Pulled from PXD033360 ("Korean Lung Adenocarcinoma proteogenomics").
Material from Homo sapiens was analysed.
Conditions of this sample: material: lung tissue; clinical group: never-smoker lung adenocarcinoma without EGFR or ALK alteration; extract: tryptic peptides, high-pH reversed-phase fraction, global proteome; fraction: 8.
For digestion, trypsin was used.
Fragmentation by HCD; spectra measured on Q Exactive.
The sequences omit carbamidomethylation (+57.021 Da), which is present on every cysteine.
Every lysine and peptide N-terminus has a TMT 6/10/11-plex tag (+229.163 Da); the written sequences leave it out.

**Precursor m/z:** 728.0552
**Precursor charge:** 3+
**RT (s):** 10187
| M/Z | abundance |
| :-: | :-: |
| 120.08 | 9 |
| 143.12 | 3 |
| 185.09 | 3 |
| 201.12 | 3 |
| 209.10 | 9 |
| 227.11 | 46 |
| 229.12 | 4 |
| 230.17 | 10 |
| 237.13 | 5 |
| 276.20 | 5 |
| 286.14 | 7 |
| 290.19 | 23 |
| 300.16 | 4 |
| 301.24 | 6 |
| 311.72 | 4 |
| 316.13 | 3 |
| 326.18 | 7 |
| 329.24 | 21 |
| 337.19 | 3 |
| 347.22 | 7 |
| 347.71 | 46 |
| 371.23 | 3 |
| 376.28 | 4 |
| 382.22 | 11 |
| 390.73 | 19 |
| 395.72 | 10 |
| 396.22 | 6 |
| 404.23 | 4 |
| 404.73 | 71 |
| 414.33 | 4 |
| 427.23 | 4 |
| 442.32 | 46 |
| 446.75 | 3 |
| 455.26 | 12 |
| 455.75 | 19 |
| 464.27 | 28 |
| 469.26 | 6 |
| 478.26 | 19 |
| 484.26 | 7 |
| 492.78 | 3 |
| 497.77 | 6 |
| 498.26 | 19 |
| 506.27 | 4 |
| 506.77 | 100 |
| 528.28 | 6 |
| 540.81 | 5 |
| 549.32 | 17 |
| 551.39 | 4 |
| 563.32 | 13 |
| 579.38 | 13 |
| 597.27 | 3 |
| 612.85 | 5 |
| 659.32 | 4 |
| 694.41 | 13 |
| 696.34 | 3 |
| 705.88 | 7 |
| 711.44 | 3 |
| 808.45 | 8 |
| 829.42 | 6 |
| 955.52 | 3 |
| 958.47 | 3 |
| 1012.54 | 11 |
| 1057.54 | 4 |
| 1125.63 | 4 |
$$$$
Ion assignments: y2 = 227.11; y3 = 326.18; y4 = 427.23; y5 = 528.28; y6 = 659.32; y8 = 829.42; y9 = 958.47; y10 = 1057.54; b1 = 329.24; b2 = 442.32; b3 = 579.38; b3++ = 290.19; b4 = 694.41; b4++ = 347.71; b5 = 808.45; b5++ = 404.73; b6 = 955.52; b6++ = 478.26; b7 = 1012.54; b7++ = 506.77; b8 = 1125.63; b8++ = 563.32; b9++ = 612.85; b11++ = 705.88; y2-H2O = 209.10; b5-H2O++ = 395.72; b5-NH3++ = 396.22; b6-H2O++ = 469.26; b7-H2O++ = 497.77; b7-NH3++ = 498.26; a1 = 301.24; a2 = 414.33; a3 = 551.39; TV internal = 201.12; VE internal = 229.12; VH internal = 237.13; VEG internal = 286.14; EGL internal = 300.16; imm F = 120.08; intact tag = 230.17
Leading candidate: VIHDNFGIVEGLMTTVHA
ID confidence: 99%
Monoisotopic mass: 2181.1455 Da
Explained intensity: 77%
Protein: Glyceraldehyde-3-phosphate dehydrogenase (GAPDH, P04406)
Protein positions: 163-180
Protein's organism: Homo sapiens
Cleavage: one end was not made by the enzyme
Order taken from the database: H17-A18